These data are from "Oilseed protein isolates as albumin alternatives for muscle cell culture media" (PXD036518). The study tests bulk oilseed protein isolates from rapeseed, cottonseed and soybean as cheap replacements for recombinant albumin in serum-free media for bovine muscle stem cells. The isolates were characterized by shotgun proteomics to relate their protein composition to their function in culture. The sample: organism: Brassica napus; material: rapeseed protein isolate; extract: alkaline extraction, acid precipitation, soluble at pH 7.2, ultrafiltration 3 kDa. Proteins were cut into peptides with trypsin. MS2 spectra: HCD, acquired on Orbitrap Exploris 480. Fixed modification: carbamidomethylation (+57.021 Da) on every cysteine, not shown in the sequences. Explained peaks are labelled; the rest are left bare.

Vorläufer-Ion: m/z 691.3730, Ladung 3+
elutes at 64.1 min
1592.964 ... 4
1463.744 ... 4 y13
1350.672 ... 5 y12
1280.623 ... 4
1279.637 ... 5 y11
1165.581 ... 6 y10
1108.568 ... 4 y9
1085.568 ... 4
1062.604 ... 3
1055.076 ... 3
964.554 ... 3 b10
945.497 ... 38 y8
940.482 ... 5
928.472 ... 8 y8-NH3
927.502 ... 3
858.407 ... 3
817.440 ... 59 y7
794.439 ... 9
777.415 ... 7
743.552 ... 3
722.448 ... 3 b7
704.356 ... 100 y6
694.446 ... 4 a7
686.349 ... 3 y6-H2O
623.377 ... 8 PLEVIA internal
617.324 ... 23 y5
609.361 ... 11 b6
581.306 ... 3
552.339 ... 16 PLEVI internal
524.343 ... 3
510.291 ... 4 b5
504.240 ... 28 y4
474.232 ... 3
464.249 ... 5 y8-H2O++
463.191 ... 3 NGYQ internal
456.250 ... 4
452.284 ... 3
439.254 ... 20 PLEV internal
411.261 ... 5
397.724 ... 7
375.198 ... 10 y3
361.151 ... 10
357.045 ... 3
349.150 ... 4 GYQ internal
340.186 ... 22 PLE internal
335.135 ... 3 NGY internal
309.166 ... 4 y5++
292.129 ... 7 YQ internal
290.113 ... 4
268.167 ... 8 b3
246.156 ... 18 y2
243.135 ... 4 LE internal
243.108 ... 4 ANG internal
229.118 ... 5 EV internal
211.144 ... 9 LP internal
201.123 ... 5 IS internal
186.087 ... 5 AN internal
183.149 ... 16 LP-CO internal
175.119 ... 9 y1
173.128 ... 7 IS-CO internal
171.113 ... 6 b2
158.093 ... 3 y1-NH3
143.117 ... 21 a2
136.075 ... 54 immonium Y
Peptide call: GLPLEVIANGYQISLEEAR
How sure: 99%
Molecular formula: C92H150N24O30 | Share of listed intensity explained: 86% | Bonds covered: 16 of 18 | Residues whose order the peaks leave open: G1-L2, L4-E5